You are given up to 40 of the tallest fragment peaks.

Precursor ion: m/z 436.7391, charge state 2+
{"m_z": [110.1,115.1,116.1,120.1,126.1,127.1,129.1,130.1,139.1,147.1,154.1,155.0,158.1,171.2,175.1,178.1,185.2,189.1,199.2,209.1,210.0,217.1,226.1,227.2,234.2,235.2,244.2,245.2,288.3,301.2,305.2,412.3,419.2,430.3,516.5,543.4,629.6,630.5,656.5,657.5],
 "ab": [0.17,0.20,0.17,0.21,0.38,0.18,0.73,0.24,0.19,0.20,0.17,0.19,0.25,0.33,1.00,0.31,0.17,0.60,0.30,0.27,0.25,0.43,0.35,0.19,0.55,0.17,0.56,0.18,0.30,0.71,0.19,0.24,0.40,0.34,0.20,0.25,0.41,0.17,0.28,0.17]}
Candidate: QDARNLR [low, 60%] / TDLLPEGK [very low, 15%]
Observed mass: 871.464 Da
Fragment annotation, taking the likeliest candidate:
175.1 → y1
288.3 → y2
629.6 → y5
244.2 → b2
158.1 → y1-17
226.1 → b2-18
630.5 → y5 isotope

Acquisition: For digestion, trypsin was used. Fragmentation technique: HCD. Fragment masses are of low resolution, good to about 0.5 m/z.